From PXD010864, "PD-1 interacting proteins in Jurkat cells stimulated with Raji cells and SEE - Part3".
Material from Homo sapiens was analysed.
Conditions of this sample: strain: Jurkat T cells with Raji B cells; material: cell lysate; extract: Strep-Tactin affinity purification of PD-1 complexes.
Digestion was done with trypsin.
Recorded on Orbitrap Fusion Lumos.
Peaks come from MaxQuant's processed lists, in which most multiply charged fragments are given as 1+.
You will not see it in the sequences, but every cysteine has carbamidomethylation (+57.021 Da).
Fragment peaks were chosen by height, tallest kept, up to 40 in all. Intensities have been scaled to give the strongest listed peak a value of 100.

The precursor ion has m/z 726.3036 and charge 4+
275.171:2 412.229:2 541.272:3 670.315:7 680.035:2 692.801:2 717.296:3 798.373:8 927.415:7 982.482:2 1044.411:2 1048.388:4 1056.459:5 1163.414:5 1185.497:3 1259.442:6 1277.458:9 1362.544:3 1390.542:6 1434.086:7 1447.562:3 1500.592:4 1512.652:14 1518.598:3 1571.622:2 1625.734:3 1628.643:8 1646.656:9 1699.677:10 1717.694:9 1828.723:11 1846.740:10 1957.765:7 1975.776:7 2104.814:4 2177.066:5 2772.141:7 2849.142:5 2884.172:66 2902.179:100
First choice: EGPGPEDTVQDNLGAAGAEEEQEEHQK, carrying a calcium ion in place of two protons (+37.947 Da) at an undetermined site (prob. 90%)
Fragment annotation: 275.171 is y2, 412.229 is y3, 541.272 is y4, 670.315 is y5, 798.373 is y6, 927.415 is y7, 1056.459 is y8, 1185.497 is y9, 692.801 is y12(2+), 1512.652 is y14, 1625.734 is y15, 1048.388 is b10, 1163.414 is b11, 1277.458 is b12, 1390.542 is b13, 1447.562 is b14, 1518.598 is b15, 1646.656 is b17, 1717.694 is b18, 1846.740 is b19, 1975.776 is b20, 2104.814 is b21, 1259.442 is b12-H2O, 1500.592 is b15-H2O, 1571.622 is b16-H2O, 1628.643 is b17-H2O, 1699.677 is b18-H2O, 1828.723 is b19-H2O, 1957.765 is b20-H2O, 1362.544 is a13, 2902.179 is prec